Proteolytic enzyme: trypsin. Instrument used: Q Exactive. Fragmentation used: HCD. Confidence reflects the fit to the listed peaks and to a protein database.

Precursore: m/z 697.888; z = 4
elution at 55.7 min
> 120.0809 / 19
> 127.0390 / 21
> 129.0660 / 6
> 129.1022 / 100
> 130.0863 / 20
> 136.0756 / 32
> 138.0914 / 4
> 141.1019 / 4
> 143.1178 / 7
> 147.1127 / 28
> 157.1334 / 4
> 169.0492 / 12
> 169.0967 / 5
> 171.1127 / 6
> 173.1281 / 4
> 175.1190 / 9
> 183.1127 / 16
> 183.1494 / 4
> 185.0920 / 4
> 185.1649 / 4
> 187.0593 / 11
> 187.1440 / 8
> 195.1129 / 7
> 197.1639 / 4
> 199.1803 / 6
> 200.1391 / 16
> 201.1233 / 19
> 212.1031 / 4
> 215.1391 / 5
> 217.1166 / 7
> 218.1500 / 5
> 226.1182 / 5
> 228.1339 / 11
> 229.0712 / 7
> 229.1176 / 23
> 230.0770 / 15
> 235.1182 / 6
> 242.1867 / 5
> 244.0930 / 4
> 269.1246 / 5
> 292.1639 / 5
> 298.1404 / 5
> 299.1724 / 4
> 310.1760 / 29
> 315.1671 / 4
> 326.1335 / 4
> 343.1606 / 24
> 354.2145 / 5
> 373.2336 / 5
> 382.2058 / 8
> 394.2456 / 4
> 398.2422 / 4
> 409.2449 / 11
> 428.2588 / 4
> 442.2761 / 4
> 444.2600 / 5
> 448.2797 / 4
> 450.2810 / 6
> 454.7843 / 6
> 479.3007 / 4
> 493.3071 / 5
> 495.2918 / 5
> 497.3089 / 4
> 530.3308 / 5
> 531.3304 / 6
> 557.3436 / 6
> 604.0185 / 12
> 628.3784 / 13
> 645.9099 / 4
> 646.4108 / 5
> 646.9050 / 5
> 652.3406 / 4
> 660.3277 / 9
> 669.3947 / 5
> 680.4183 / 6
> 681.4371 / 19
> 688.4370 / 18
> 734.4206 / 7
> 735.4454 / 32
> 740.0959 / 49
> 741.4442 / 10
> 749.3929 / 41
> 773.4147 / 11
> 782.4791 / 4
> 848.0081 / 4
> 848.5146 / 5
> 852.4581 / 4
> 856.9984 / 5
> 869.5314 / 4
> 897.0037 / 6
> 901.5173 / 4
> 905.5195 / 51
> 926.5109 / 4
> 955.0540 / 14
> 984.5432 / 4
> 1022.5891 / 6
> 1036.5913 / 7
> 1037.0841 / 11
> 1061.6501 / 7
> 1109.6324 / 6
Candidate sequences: {"IDNIDPPVRPSDKPLRLPLQDVYK": "90%"}
Mods: none | Monoisotopic mass: 2787.5283 Da | Bond coverage: 7 of 23 | Termini: one end was not made by the enzyme
Marked peaks: 147.1127 y1, 310.1760 y2, 409.2449 y3, 735.4454 y12^2, 1109.6324 y19^2, 740.0959 y19^3, 229.1176 b2, 343.1606 b3, 660.3277 b12^2, 129.1022 y1-18, 130.0863 y1-17, 292.1639 y2-18, 326.1335 b3-17, 201.1233 a2, 315.1671 a3, 450.2810 internal PPVR, 652.3406 internal PVRPSD, 136.0756 immonium Y